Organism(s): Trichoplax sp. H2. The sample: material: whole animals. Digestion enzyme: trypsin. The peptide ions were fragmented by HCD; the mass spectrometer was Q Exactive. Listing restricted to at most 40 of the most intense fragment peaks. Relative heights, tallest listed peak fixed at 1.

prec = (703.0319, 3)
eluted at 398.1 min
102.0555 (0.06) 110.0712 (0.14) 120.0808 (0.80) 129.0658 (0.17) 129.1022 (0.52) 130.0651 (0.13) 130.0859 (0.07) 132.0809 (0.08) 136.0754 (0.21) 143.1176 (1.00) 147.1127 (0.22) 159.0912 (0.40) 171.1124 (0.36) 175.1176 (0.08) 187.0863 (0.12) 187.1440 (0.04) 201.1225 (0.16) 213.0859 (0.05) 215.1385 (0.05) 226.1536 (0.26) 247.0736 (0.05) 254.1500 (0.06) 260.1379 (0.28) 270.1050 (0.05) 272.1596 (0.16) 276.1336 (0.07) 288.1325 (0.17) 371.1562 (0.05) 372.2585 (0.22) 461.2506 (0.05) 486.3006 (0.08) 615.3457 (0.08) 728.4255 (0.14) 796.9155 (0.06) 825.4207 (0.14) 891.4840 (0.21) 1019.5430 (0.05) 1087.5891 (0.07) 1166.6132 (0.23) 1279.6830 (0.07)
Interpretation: GITWGPDTLFQYLENPKK, probability 0.99
Chemical formula: C99H147N23O28
Mass error: -2.2 ppm
Cleavages seen: 13 of 17
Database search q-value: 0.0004
Stretches of unproven order: G1-I2, P6-T8, P16-K17
Ion assignments: 102.06 -> Imm-E; 120.08 -> Imm-F; 129.10 -> y(1)-18; 130.09 -> y(1)-17; 136.08 -> Imm-Y; 143.12 -> a(2); 147.11 -> y(1); 159.09 -> Imm-W; 171.11 -> b(2); 187.14 -> internal IT-28; 213.09 -> internal PD; 215.14 -> internal IT; 226.15 -> internal PK; 254.15 -> b(3)-18; 260.14 -> internal TW-28; 270.11 -> internal GPD; 272.16 -> b(3); 276.13 -> internal FQ; 288.13 -> internal TW; 371.16 -> internal GPDT; 372.26 -> y(3); 486.30 -> y(4); 615.35 -> y(5); 728.43 -> y(6); 796.92 -> y(13)^2; 825.42 -> y(14)^2; 891.48 -> y(7); 1019.54 -> y(8); 1166.61 -> y(9); 1279.68 -> y(10)